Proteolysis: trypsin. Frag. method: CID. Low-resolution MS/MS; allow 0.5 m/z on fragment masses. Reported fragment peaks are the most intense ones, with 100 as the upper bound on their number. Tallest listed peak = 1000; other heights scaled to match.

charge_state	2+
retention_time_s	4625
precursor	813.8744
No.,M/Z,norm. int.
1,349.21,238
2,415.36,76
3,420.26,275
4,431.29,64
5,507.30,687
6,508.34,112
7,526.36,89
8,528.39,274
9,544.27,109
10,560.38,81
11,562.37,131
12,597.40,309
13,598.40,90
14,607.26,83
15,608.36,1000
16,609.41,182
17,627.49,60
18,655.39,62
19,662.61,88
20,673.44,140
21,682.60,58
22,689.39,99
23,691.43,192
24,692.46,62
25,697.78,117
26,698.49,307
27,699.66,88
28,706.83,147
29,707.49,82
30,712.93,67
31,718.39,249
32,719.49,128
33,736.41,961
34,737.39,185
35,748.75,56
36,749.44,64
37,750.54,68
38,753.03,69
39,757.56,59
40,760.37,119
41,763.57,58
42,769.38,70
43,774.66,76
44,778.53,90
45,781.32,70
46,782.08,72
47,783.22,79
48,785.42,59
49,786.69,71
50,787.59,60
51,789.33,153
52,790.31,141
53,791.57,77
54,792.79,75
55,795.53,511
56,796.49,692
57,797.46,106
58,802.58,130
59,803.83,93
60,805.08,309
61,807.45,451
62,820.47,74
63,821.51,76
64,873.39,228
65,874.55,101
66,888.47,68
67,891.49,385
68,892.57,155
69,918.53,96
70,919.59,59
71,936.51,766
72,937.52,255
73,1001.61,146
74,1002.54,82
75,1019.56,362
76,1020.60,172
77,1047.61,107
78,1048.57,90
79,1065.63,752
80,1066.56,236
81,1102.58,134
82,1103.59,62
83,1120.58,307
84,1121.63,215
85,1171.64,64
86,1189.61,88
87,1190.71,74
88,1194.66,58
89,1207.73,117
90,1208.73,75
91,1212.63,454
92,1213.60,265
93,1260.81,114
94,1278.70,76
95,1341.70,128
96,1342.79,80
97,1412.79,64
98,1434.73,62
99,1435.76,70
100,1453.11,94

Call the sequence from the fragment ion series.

Neutral mass 1625.734 Da (precursor m/z 813.8744, 2+).

From a start of water plus a proton (19.018), the y ions read from the C-terminal end:
y? 349.21: +330.19 = residues not identified by this step
y? 420.26: +71.05 = A
y? 507.30: +87.04 = S
y? 608.36: +101.06 = T
y? 736.41: +128.05 = K/Q
y? 807.45: +71.04 = A
y? 936.51: +129.06 = E
y? 1065.63: +129.12 = E
y? 1212.63: +147.00 = F
y? 1341.70: +129.07 = E
y? 1412.79: +71.09 = A
Interval from the last y ion to the full peptide (MH+): 213.95 = a gap, perhaps D + V, or L/I + T

b series, read from the N-terminus, beginning at a proton (1.007):
b? 415.36: +414.35 = residues not identified by this step
b? 562.37: +147.01 = F
b? 691.43: +129.06 = E
b? 820.47: +129.04 = E
b? 891.49: +71.02 = A
b? 1019.56: +128.07 = K/Q
b? 1120.58: +101.02 = T
b? 1207.73: +87.15 = S
b? 1278.70: +70.97 = A
Difference between MH+ less water and the last b ion: 330.03 = residues not identified by this step

Together the steps give [gap 213.95]AEFEEA(K/Q)TSA[gap 330.19], with each open stretch written as its mass.

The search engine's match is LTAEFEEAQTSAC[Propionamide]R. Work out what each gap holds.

213.95 = LT (calculated 214.132)
330.19 = C[Propionamide]R (calculated 330.147)
The whole peptide comes to 1625.736 Da, against 1625.734 measured.

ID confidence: 0.90
Peaks accounted for: y2 = 349.21, y3 = 420.26, y4 = 507.30, y5 = 608.36, y6 = 736.41, y7 = 807.45, y8 = 936.51, y9 = 1065.63, y10 = 1212.63, y11 = 1341.70, y12 = 1412.79, y12 2+ = 706.83, y13 2+ = 757.56, b4 = 415.36, b5 = 562.37, b6 = 691.43, b7 = 820.47, b8 = 891.49, b9 = 1019.56, b10 = 1120.58, b11 = 1207.73, b12 = 1278.70, y6-H2O = 718.39, y10-H2O = 1194.66, b5-H2O = 544.27, b6-H2O = 673.44, b8-H2O = 873.39, b9-H2O = 1001.61, b10-H2O = 1102.58, b11-H2O = 1189.61, b13-H2O = 1434.73, b13-NH3 = 1435.76, p-H2O 2+ = 805.08, y4 13C = 508.34, y5 13C = 609.41, b6 13C = 692.46, y6-H2O 13C = 719.49, y6 13C = 737.39, b8-H2O 13C = 874.55, b8 13C = 892.57, y8 13C = 937.52, b9 13C = 1020.60, y9 13C = 1066.56, b10 13C = 1121.63, b11 13C = 1208.73, y10 13C = 1213.60, y11 13C = 1342.79